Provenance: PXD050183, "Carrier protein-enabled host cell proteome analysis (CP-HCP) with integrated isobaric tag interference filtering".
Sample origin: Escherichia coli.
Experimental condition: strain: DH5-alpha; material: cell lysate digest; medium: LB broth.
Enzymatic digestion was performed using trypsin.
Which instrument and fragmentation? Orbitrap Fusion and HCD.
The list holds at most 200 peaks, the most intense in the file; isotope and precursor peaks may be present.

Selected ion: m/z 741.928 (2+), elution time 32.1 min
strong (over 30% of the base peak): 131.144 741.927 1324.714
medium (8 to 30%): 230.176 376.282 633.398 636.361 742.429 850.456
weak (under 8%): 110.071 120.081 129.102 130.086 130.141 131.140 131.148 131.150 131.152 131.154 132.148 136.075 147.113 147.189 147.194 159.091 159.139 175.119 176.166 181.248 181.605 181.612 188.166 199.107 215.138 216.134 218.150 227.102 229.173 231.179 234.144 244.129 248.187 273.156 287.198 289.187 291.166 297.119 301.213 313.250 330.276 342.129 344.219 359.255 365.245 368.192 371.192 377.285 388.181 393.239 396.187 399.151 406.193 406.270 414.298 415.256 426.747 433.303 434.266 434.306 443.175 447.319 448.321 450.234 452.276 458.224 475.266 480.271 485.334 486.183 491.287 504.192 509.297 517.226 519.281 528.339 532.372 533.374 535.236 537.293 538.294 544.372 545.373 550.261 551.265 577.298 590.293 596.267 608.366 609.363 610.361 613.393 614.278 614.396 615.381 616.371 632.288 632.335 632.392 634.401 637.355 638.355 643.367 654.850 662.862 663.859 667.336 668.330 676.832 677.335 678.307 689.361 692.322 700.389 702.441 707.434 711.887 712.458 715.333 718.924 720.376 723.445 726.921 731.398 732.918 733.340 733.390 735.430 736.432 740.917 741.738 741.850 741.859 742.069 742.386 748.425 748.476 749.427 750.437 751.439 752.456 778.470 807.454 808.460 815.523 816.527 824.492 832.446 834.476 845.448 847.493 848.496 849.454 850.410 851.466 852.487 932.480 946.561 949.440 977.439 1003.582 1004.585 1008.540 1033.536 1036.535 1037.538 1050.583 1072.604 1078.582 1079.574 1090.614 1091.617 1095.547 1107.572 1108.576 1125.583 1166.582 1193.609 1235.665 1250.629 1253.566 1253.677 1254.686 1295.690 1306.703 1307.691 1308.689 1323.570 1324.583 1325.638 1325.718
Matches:
  [TMT6plex]-YSGVVDWAK[TMT6plex] | very strong, 99%
Mods: a TMT 6/10/11-plex tag on the N-terminus and a TMT 6/10/11-plex tag on K9 | Calculated monoisotopic mass: 1481.8284 Da | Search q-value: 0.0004 | Organism: Escherichia coli | Precursor neutral mass: 1481.841 Da | Residues the ladder does not order: none
What each peak is: reporter = 130.141; reporter = 131.140; reporter = 131.144; reporter = 131.148; reporter = 131.150; reporter = 131.152; imm(Y) = 136.075; imm(W) = 159.091; internal SGV = 244.129; y1-NH3 = 359.255; a1 = 365.245; internal GVVD = 371.192; y1 = 376.282; y1 isotope = 377.285; b1 = 393.239; y2 = 447.319; y2 isotope = 448.321; a2 = 452.276; b2 = 480.271; a3 = 509.297; b3-H2O = 519.281; b3 = 537.293; b3 isotope = 538.294; a4 = 608.366; y3-NH3 = 616.371; y3 = 633.398; y3 isotope = 634.401; b4 = 636.361; a5 = 707.434; y4-NH3 = 731.398; parent-H2O++ = 732.918; b5 = 735.430; b5 isotope = 736.432; parent++ = 741.927; parent++ isotope = 742.429; y4 = 748.425; y4 isotope = 749.427; b6-H2O = 832.446; y5 = 847.493; y5 isotope = 848.496; b6 = 850.456; b6 isotope = 851.466; y6 = 946.561; y7 = 1003.582; y7 isotope = 1004.585; a7 = 1008.540; b7 = 1036.535; b7 isotope = 1037.538; y8-H2O = 1072.604; a8 = 1079.574; y8 = 1090.614; y8 isotope = 1091.617; b8 = 1107.572; b8 isotope = 1108.576